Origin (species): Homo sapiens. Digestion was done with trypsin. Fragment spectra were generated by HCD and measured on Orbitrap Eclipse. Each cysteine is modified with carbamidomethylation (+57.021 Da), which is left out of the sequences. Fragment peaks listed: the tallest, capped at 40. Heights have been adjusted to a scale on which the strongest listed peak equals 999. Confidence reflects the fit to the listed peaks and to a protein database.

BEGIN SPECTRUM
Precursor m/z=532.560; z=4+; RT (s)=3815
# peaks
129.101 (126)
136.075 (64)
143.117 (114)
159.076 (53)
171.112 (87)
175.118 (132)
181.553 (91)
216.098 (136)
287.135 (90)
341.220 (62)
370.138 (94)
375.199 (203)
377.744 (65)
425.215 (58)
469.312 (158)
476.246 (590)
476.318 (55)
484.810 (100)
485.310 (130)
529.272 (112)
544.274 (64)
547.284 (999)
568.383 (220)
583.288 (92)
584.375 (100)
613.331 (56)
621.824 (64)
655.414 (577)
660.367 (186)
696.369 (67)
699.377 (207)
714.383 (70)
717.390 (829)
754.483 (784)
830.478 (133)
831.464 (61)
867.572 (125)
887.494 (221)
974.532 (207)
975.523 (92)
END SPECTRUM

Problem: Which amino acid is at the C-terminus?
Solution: Arginine, symbol R.

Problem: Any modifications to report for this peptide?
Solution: No.

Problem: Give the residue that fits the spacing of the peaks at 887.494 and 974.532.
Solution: The two peaks differ by 87.038; this matches serine (S), residue mass 87.032.

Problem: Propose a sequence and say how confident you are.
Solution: SVKGLVAVITGGASGLGLATAER 0.99

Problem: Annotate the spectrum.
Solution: 143.117 -> int. GL-CO, 159.076 -> int. TG, 171.112 -> int. GL, 175.118 -> y1, 216.098 -> int. TGG, 287.135 -> y2-NH3, 341.220 -> int. GLVA, 375.199 -> y3, 377.744 -> b8^2+, 476.246 -> y4, 484.810 -> b10^2+, 485.310 -> b5, 529.272 -> y5-H2O, 547.284 -> y5, 584.375 -> b6, 621.824 -> y14-H2O^2+, 655.414 -> b7, 660.367 -> y6, 699.377 -> y7-H2O, 717.390 -> y7, 754.483 -> b8, 830.478 -> y8, 867.572 -> b9, 887.494 -> y9, 974.532 -> y10

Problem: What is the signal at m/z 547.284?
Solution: m/z 547.284 is labelled y5, which refers to the last 5 residues (ATAER), charge 1+.

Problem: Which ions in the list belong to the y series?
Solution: y1, y3, y4, y5, y6, y7, y8, y9 and y10.

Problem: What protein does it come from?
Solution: 3-hydroxyacyl-CoA dehydrogenase type-2 (HSD17B10, Q99714), residues 7 to 29.

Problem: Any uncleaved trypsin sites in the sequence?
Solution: The sequence shows 1: after K3.